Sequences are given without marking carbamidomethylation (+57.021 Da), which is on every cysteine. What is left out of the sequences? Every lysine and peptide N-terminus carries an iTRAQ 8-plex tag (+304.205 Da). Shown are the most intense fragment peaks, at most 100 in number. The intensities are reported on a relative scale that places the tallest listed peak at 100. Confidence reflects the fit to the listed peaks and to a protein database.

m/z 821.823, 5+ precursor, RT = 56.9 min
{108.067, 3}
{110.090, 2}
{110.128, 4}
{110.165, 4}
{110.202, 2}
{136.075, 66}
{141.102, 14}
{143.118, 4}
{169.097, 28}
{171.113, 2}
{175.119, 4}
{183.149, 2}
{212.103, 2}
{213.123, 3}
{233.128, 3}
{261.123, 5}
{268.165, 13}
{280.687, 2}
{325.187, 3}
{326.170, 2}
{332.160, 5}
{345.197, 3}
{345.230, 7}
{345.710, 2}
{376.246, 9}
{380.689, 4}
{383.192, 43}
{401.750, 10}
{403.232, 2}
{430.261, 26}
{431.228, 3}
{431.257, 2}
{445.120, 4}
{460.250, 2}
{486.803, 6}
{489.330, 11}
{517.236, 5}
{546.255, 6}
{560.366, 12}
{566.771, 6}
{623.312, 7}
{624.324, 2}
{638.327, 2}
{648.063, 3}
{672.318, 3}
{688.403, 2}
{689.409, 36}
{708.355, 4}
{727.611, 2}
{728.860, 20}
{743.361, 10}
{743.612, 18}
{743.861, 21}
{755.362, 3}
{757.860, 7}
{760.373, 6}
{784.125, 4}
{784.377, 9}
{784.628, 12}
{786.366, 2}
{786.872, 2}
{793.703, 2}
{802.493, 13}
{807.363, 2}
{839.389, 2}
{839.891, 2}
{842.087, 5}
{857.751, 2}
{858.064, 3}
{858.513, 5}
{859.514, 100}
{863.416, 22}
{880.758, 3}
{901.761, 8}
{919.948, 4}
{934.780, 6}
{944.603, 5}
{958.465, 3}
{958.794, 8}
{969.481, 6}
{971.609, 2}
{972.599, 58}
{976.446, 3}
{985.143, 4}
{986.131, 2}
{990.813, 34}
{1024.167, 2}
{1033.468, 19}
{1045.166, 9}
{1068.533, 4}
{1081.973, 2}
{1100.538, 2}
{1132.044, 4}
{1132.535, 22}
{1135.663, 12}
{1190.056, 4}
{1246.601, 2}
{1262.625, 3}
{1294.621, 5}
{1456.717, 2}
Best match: AIAELGIYPAVDPLDSTSRIM(ox)DPNIVGSEHYDVAR
Est. probability: 99%
Mods: oxidation on M21; Formula: C173[13C]7H286N47[15N]O59S; Theoretical neutral mass: 4104.0781 Da; Matched intensity: 72%; Cleavages seen: 21 of 34; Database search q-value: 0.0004; Neutral mass: 4104.079 Da
Assignments: 136.075 = imm. Y, 141.102 = internal PA-CO, 143.118 = internal LG-CO, 169.097 = internal PA, 171.113 = internal LG, 175.119 = y1, 212.103 = internal PN, 233.128 = internal YP-CO, 261.123 = internal YP, 268.165 = internal PAV, 325.187 = internal PNI, 326.170 = internal DPL, 332.160 = internal YPA, 376.246 = b1, 380.689 = y6 2+, 383.192 = internal PAVD, 431.228 = internal GIYP, 460.250 = y4, 489.330 = b2, 517.236 = y9 2+, 560.366 = b3, 566.771 = y10 2+, 623.312 = y5, 624.324 = y5 isotope, 689.409 = b4, 728.860 = y13 2+, 760.373 = y6, 802.493 = b5, 859.514 = b6, 863.416 = y23 3+, 901.761 = y24 3+, 934.780 = y25 3+, 944.603 = a7, 958.465 = y26 3+, 958.794 = y26 3+ isotope, 972.599 = b7, 976.446 = y8, 990.813 = y27 3+, 1033.468 = y9, 1045.166 = y28 3+, 1132.044 = y20 2+, 1132.535 = y10, 1135.663 = b8, 1262.625 = y23-CH4SO 2+, 1294.621 = y23 2+, 1456.717 = y13

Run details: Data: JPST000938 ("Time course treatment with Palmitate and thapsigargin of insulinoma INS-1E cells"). Sample species: Rattus rattus. Proteins were cut into peptides with trypsin. The instrument in this experiment was LTQ Orbitrap Velos; ions were fragmented by HCD.